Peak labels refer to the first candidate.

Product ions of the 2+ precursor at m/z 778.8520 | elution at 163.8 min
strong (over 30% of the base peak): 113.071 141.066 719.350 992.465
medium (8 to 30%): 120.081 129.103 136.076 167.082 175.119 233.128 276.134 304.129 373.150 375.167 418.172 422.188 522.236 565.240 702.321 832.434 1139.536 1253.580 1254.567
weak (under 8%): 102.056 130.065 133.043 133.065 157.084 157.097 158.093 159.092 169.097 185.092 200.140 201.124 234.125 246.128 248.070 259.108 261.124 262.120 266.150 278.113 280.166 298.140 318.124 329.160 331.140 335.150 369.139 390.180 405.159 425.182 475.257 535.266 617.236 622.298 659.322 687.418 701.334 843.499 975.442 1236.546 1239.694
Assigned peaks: 175.119 y1+; 335.150 y2+; 535.266 y4+; 622.298 y5+; 719.350 y6+; 832.434 y7+; 992.465 y8+; 1139.536 y9+; 1253.580 y10+; 141.066 b1+; 304.129 b2+; 418.172 b3+; 565.240 b4+; 158.093 y1-NH3+; 318.124 y2-NH3+; 405.159 y3-NH3+; 701.334 y6-H2O+; 702.321 y6-NH3+; 975.442 y8-NH3+; 1236.546 y10-NH3+; 113.071 a1+; 276.134 a2+; 390.180 a3+; 157.097 int PS-CO; 167.082 int PS-H2O; 185.092 int PS; 201.124 int SL; 234.125 int NF-CO; 248.070 int SC(+57.02); 262.120 int NF; 278.113 int YN; 425.182 int YNF; 120.081 imm(F); 133.043 imm(C(cam)); 136.076 imm(Y)
Top candidate: (+43.01)-PYNFC(+57.02)LPSLSC(+57.02)R
Reliability: confident, 99%
Other candidates: none in contention
Mods: carbamylation on the N-terminus, carbamidomethylation on C5 and carbamidomethylation on C11; Formula: C67H101N19O20S2; Calculated mass: 1555.6912 Da; Explained intensity: 78%; Observed mass: 1555.689 Da

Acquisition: This sample is of Homo sapiens origin. The sample: material: peripheral blood mononuclear cells; treatment: inflammatory stimulation; extract: nuclear proteins; method: Q Exactive LC-MS/MS. Protein cleavage by trypsin. Fragmentation was done with HCD.